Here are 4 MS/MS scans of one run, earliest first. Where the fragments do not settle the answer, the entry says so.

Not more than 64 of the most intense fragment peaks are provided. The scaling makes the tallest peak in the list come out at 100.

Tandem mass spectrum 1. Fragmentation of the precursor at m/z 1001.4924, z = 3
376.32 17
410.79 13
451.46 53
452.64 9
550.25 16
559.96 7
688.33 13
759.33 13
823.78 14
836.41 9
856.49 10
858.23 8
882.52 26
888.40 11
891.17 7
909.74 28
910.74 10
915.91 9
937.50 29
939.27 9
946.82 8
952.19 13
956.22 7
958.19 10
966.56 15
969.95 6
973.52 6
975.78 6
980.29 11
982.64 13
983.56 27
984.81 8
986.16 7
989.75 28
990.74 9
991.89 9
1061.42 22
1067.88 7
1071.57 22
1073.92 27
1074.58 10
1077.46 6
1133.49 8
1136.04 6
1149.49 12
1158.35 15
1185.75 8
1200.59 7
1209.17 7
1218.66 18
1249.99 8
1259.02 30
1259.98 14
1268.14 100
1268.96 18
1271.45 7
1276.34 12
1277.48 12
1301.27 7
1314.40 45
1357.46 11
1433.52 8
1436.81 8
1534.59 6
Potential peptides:
* (tmtpro)-APNTPASGANGDGSM(ox)S(fo)QTQSGSTVK(tmtpro), probability 10%
* (tmtpro)-APNTPASGANGDGS(fo)M(ox)SQTQSGSTVK(tmtpro), probability 10%
* (tmtpro)-APNTPASGANGDGSM(ox)SQTQSGS(fo)TVK(tmtpro), probability 5%
* (tmtpro)-APNTPASGANGDGSM(ox)SQT(fo)QSGSTVK(tmtpro), probability 5%
The fragments leave the site open.
Peak identities for the leading candidate:
376.32	b1
451.46	y1
452.64	y1 M+1
550.25	y2
688.33	b4
823.78	y13 2+
856.49	b6
882.52	y6 or b16 2+
909.74	y15 2+
937.50	b17-H2O 2+
946.82	b17 2+
966.56	y16 2+
982.64	b8-H2O
983.56	b8-NH3
1061.42	b19 2+
1071.57	b9
1073.92	y19 2+
1133.49	b21 2+
1158.35	y21 2+
1185.75	b10
1314.40	y24 2+
1357.46	b12

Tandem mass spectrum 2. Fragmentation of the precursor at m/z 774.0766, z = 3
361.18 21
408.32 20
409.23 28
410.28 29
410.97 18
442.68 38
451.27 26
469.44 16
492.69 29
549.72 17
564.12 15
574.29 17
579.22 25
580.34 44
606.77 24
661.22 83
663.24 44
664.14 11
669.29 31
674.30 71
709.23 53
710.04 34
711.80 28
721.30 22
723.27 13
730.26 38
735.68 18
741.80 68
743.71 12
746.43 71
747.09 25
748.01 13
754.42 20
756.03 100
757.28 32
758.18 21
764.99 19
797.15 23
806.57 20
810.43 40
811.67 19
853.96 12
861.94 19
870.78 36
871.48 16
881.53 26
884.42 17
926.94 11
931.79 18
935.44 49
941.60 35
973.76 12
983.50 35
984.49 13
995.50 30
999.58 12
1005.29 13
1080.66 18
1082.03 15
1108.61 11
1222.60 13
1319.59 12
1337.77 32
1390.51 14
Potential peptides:
* (tmtpro)-HHAAYVN(deam)NLNATEEK(tmtpro), probability 80%
* (tmtpro)-HHAAYVNN(deam)LNATEEK(tmtpro), probability 15%
The fragments leave the site open.
Peak identities for the leading candidate:
442.68	b5 2+ or b9 3+
451.27	y1
549.72	b7 2+
579.22	b2
580.34	y2
606.77	b8 2+
663.24	b9 2+
669.29	y9 2+
709.23	y3
721.30	b4
747.09	b11-H2O 2+
756.03	b11 2+
806.57	b12 2+
810.43	y4
861.94	b13-H2O 2+
870.78	b13 2+
881.53	y5
884.42	b5
935.44	b14 2+
983.50	b6
984.49	b6 M+1
995.50	y6
1108.61	y7
1222.60	y8
1337.77	y9

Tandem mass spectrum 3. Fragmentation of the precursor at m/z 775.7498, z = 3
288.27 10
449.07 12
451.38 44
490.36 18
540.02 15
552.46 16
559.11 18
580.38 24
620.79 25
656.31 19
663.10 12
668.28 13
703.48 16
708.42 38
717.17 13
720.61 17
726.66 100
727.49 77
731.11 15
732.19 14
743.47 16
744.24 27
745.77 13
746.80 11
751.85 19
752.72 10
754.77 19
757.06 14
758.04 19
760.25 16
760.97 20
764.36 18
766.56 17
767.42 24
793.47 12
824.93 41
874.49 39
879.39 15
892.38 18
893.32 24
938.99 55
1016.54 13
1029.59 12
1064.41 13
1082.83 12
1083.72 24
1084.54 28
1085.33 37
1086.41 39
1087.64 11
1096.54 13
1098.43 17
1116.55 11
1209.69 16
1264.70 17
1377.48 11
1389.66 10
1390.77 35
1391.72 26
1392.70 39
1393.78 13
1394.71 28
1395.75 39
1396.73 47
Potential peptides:
* (tmtpro)-AS(fo)GNYATVISHNPETK(tmtpro), probability 35%
Peak identities:
451.38	y1
540.02	b8-H2O 2+
552.46	y2
708.42	b11-H2O 2+
879.39	b6-NH3
892.38	y5
1029.59	y6
1096.54	b8
1116.55	y7
1209.69	b9

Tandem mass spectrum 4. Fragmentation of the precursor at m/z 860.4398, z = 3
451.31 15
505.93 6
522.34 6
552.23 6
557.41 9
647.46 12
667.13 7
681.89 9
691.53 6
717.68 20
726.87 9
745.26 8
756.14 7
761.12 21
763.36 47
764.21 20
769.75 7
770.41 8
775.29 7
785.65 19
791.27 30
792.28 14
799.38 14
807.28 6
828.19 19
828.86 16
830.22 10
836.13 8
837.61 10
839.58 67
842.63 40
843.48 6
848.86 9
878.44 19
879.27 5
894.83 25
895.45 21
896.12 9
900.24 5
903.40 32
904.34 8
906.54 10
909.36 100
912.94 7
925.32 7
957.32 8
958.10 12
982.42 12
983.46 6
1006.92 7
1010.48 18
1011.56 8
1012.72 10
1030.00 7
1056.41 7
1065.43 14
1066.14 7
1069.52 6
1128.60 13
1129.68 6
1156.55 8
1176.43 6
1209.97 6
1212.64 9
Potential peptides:
* (tmtpro)-HDPS(fo)LQPWSASYDPGSAK(tmtpro), probability 30%
* (tmtpro)-HDPSLQPWS(fo)ASYDPGSAK(tmtpro), probability 25%
* (tmtpro)-HDPSLQPWSAS(fo)YDPGSAK(tmtpro), probability 15%
The fragments leave the site open.
Peak identities for the leading candidate:
451.31	y1
522.34	y2
557.41	b2
647.46	b8 2+
681.89	b9-H2O 2+
763.36	y5
764.21	y5 M+1
769.75	b11 2+
785.65	y12 2+
842.63	b12-H2O 2+
878.44	y6
879.27	y6 M+1
909.36	b13 2+
957.32	b14 2+
1010.48	b6
1011.56	b6 M+1
1065.43	b17 2+
1069.52	y17 2+
1128.60	y8
1129.68	y8 M+1

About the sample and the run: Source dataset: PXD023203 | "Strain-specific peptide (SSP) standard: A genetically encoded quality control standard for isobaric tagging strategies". Organism: Mus musculus. A TMTpro 16-plex reference sample built from liver proteomes of eight genetically divergent mouse strains serves as a standard to measure reporter-ion interference, using peptides carrying strain-specific missense variants. The same mixed standard was injected in triplicate with three acquisition methods (high-resolution MS2, SPS-MS3, real-time-search MS3), each with and without FAIMS ion mobility. Mouse liver proteins digested with trypsin, peptides labelled with TMTpro 16-plex, pooled 1:1 across channels, C18 SPE; Orbitrap Eclipse LC-MS with hrMS2, SPS-MS3 or RTS-MS3 acquisition, with or without FAIMS. The sample: material: liver; mixed channels: liver from 8 mouse strains (129S1/SvImJ, A/J, C57BL/6J, CAST/EiJ, NOD/ShiLtJ, NZO/HlLtJ, PWK/PhJ, WSB/EiJ). Enzymatic digestion was performed using trypsin. Peptides were fragmented with CID and the spectra were recorded on Orbitrap Eclipse. Fragment tolerance: 0.5 m/z.